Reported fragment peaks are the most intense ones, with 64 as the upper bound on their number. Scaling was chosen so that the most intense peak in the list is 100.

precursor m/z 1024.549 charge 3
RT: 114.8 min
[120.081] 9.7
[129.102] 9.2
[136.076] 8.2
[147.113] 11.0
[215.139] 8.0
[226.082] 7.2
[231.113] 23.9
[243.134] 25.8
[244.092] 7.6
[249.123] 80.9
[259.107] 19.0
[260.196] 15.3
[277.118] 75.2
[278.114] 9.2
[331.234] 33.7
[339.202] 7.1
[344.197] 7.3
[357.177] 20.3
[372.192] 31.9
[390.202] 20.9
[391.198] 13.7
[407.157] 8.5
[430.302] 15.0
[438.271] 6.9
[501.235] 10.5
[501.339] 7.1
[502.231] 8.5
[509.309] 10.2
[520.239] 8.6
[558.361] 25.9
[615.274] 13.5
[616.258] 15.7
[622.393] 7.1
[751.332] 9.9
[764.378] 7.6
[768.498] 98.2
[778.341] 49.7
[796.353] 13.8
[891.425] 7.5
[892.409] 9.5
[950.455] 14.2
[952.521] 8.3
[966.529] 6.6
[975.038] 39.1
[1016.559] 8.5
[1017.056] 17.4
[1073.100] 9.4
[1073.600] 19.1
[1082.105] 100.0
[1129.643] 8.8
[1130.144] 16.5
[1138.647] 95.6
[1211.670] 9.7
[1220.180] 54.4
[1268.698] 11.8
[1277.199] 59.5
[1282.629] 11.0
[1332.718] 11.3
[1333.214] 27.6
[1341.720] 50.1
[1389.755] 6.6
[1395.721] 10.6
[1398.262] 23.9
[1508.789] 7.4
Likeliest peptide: EFLENYLLTDEGLE(-h2o)AVNKDKPLGAVALK (prob. 25%); alternatively EFLENYLLTDE(-h2o)GLEAVNKDKPLGAVALK (prob. 20%); alternatively EFLENYLLTD(-h2o)EGLEAVNKDKPLGAVALK (prob. 20%); alternatively EFLENYLLTDEGLEAVNKD(-h2o)KPLGAVALK (prob. 20%)
Organism: Escherichia coli
Observed mass: 3070.625 Da
Assigned peaks (top candidate):
[120.081] 9.7 immonium F
[129.102] 9.2 y1-H2O+
[136.076] 8.2 immonium Y
[147.113] 11.0 y1+
[215.139] 8.0 int LT
[226.082] 7.2 int EN-H2O
[231.113] 23.9 ?
[243.134] 25.8 int LE
[244.092] 7.6 int EN
[249.123] 80.9 a2+
[259.107] 19.0 b2-H2O+
[260.196] 15.3 y2+
[277.118] 75.2 b2+
[278.114] 9.2 int NY
[331.234] 33.7 y3+
[339.202] 7.1 int PLGA
[344.197] 7.3 ?
[357.177] 20.3 int LEN
[372.192] 31.9 b3-H2O+
[390.202] 20.9 b3+
[391.198] 13.7 int NYL
[407.157] 8.5 int ENY
[430.302] 15.0 y4+
[438.271] 6.9 int PLGAV
[501.235] 10.5 b4-H2O+
[501.339] 7.1 y5+
[502.231] 8.5 ?
[509.309] 10.2 int PLGAVA
[520.239] 8.6 int LENY
[558.361] 25.9 y6+
[615.274] 13.5 b5-H2O+
[616.258] 15.7 b5-NH3+
[622.393] 7.1 ?
[751.332] 9.9 ?
[764.378] 7.6 ?
[768.498] 98.2 y8+
[778.341] 49.7 b6-H2O+
[796.353] 13.8 b6+
[891.425] 7.5 b7-H2O+
[892.409] 9.5 b7-NH3+
[950.455] 14.2 ?
[952.521] 8.3 ?
[966.529] 6.6 y19-NH3++
[975.038] 39.1 y19++
[1016.559] 8.5 y20-H2O++
[1017.056] 17.4 y20-NH3++
[1073.100] 9.4 y21-H2O++
[1073.600] 19.1 y21-NH3++
[1082.105] 100.0 y21++
[1129.643] 8.8 y22-H2O++
[1130.144] 16.5 y22-NH3++
[1138.647] 95.6 y22++
[1211.670] 9.7 y23-NH3++
[1220.180] 54.4 y23++
[1268.698] 11.8 y24-NH3++
[1277.199] 59.5 y24++
[1282.629] 11.0 ?
[1332.718] 11.3 y25-H2O++
[1333.214] 27.6 y25-NH3++
[1341.720] 50.1 y25++
[1389.755] 6.6 y26-NH3++
[1395.721] 10.6 ?
[1398.262] 23.9 y26++
[1508.789] 7.4 ?

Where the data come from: The sample was obtained from Homo sapiens. The peptides result from digestion with trypsin. Which instrument? Orbitrap Fusion Lumos.